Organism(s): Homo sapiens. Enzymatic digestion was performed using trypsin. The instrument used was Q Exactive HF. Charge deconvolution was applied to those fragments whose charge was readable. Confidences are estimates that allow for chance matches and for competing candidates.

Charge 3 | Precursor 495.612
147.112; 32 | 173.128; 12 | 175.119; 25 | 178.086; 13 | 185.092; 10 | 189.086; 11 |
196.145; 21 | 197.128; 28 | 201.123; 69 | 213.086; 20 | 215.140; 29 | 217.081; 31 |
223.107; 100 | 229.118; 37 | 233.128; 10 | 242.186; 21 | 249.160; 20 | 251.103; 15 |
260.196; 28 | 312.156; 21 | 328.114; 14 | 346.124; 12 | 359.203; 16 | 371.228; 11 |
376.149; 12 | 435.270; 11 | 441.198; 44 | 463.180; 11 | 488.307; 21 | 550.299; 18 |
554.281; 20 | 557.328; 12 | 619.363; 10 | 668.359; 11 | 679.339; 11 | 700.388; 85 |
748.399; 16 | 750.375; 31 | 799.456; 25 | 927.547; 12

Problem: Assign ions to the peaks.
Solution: y1 147.112 | y2 260.196 | y4 488.307 | y6 700.388 | y7 799.456 | y8 927.547 | b2 229.118 | y2-H2O 242.186 | y3-H2O 371.228 | b6-H2O 668.359 | a2 201.123 | VPD internal 312.156 | ESE-H2O internal 328.114 | ESE internal 346.124 | PDVE internal 441.198 | PDVEL internal 554.281

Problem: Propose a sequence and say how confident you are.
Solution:
1. VESEIKVPDVELK [very high]

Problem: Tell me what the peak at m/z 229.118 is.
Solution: m/z 229.118 is identified as b2, representing the first 2 residues (VE), charge 1+.

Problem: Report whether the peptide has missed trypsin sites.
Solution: The peptide has 1, after K6.